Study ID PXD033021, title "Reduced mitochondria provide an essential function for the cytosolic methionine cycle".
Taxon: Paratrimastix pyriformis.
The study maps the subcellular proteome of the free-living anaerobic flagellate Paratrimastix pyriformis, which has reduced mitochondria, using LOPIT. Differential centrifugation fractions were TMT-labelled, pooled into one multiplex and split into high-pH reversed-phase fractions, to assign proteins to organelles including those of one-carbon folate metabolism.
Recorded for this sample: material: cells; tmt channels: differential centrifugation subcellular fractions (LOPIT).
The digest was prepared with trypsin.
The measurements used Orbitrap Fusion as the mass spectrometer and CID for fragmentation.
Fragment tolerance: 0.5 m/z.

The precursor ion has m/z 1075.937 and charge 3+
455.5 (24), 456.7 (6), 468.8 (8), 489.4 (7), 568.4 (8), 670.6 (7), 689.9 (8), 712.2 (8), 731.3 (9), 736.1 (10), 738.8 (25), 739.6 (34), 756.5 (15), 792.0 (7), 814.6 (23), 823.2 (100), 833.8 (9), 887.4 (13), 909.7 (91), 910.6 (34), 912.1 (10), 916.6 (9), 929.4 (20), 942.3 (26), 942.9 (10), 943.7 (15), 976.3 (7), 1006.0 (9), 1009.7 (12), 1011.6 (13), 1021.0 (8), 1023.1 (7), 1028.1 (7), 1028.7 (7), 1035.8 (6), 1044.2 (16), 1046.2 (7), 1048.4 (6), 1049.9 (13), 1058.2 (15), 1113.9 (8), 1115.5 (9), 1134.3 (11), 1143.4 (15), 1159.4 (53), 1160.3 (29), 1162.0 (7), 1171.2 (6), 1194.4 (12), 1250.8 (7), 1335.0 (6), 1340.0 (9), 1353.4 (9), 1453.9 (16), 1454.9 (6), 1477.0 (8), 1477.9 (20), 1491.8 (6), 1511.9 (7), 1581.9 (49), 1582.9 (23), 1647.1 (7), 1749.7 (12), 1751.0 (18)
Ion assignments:
y(2) +LK(+229.16) 489.4
y(6) 909.7
y(6)++ 455.5
y(9) +NQV 1250.8
y(11) +PE 1477.0
y(13)++ +PA 823.2
y(15)++ +GA 887.4
y(16)++ +L 943.7
b(11) 1453.9
b(13) +GA 1581.9
b(20)++ 1159.4
a(8) 1011.6
y(6) isotope 910.6
b(11) isotope 1454.9
b(13) isotope 1582.9
Proposed sequence: (+229.16)-LEDVQGAPDWLGAPAPENQVPPLLLK(+229.16)
Certainty: 90%
Bonds covered: 7 of 25 | Protein's organism: Paratrimastix pyriformis | Measured neutral mass: 3224.789 Da